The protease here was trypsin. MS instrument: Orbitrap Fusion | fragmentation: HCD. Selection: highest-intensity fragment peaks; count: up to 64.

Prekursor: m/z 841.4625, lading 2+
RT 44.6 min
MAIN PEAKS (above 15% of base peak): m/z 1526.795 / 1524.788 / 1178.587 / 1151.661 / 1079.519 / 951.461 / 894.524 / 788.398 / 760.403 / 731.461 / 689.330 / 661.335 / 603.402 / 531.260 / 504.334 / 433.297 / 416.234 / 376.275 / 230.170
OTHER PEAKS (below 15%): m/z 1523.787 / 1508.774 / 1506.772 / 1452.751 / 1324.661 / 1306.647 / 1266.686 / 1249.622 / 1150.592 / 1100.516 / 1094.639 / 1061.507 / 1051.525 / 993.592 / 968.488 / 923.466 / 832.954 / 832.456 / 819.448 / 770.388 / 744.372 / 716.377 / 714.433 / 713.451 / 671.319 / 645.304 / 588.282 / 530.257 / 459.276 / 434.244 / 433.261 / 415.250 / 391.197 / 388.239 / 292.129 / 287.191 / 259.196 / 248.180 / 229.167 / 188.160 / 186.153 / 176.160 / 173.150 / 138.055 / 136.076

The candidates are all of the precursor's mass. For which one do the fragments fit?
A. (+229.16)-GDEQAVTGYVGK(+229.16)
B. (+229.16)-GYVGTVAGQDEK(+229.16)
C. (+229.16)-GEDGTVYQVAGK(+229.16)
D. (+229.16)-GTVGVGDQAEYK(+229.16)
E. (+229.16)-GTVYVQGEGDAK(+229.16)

C. The number of matched b and y ions is 7 for A, 3 for B, 21 for C, 4 for D and 4 for E.

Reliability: almost certain
Assignments: 136.076 is imm. Y; 230.170 is intact tag; 259.196 is a(1); 287.191 is b(1); 292.129 is int(YQ); 376.275 is y(1); 388.239 is a(2); 391.197 is int(VYQ); 416.234 is b(2); 433.297 is y(2); 504.334 is y(3); 531.260 is b(3); 588.282 is b(4); 603.402 is y(4); 661.335 is a(5); 671.319 is b(5)-H2O; 689.330 is b(5); 714.433 is y(5)-NH3; 731.461 is y(5); 760.403 is a(6); 770.388 is b(6)-H2O; 788.398 is b(6); 832.456 is p-H2O 2+; 832.954 is p-NH3 2+; 894.524 is y(6); 923.466 is a(7); 951.461 is b(7); 993.592 is y(7); 1051.525 is a(8); 1061.507 is b(8)-H2O; 1079.519 is b(8); 1094.639 is y(8); 1150.592 is a(9); 1151.661 is y(9); 1178.587 is b(9); 1249.622 is b(10); 1266.686 is y(10); 1306.647 is b(11)